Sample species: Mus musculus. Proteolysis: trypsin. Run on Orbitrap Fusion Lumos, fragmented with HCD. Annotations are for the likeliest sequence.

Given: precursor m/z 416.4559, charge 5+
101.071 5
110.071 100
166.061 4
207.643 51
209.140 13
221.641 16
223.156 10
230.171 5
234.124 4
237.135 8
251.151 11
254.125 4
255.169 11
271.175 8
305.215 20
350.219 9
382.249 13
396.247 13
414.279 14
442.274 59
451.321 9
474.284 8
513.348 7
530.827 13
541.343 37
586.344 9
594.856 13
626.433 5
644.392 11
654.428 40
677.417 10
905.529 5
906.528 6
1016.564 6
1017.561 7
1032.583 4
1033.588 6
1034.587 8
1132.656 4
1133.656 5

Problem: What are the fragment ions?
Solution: 451.321 -> y1 | 677.417 -> y3 | 474.284 -> y5 2+ | 530.827 -> y6 2+ | 594.856 -> y7 2+ | 644.392 -> y8 2+ | 442.274 -> b1 | 221.641 -> b1 2+ | 541.343 -> b2 | 271.175 -> b2 2+ | 654.428 -> b3 | 396.247 -> b4 2+ | 586.344 -> y7-NH3 2+ | 414.279 -> a1 | 513.348 -> a2 | 626.433 -> a3 | 209.140 -> int(HV-CO) | 223.156 -> int(LH-CO) | 237.135 -> int(HV) | 251.151 -> int(LH) | 350.219 -> int(VLH) | 101.071 -> Q immonium | 110.071 -> H immonium | 305.215 -> whole tag

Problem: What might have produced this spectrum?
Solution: (tmtpro)-HVLHVQLNRPEK(tmtpro)
Reliability: very strong, 99%

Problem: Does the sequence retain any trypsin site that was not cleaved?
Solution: Zero missed sites.

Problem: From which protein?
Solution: Delta(3,5)-Delta(2,4)-dienoyl-CoA isomerase, mitochondrial (Ech1, O35459), residues 65 to 76.